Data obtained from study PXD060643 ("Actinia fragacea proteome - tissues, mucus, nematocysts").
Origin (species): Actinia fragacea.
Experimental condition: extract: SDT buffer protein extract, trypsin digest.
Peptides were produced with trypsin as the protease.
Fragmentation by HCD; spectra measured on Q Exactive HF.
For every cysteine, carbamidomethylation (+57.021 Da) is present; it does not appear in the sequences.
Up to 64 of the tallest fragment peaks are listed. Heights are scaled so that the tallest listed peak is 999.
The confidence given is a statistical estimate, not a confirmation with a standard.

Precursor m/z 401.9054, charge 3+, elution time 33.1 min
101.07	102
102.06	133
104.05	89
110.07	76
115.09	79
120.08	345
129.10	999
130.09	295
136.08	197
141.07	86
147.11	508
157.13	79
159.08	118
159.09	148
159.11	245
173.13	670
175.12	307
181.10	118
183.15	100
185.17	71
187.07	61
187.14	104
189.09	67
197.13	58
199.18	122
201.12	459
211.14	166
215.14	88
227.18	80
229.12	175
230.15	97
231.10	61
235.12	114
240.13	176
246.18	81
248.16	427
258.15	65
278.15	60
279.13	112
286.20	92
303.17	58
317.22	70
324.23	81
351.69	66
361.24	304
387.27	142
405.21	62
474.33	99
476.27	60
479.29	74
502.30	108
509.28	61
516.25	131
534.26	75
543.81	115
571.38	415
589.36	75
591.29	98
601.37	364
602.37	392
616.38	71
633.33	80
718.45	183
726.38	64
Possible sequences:
1) VEEKFPIITK [high]
Monoisotopic mass: 1202.6911 Da
Mass error: +2.7 ppm
Protein: Uncharacterized protein LOC116290565 (LOC116290565, A0A6P8HLJ6)
Protein positions: 113-122
Neutral mass: 1202.694 Da
Ions assigned:
129.10 y1-H2O
147.11 y1
201.12 a2
248.16 y2
571.38 y5
120.08 imm(F)
361.24 y3
130.09 y1-NH3
718.45 y6
229.12 b2
102.06 imm(E)
543.81 y9-H2O++
235.12 b4-NH3++
474.33 y4
230.15 y2-H2O
286.20 y5++
324.23 int(PII)
633.33 b5
534.26 int(EEKF)
479.29 y8-H2O++
405.21 int(EKF)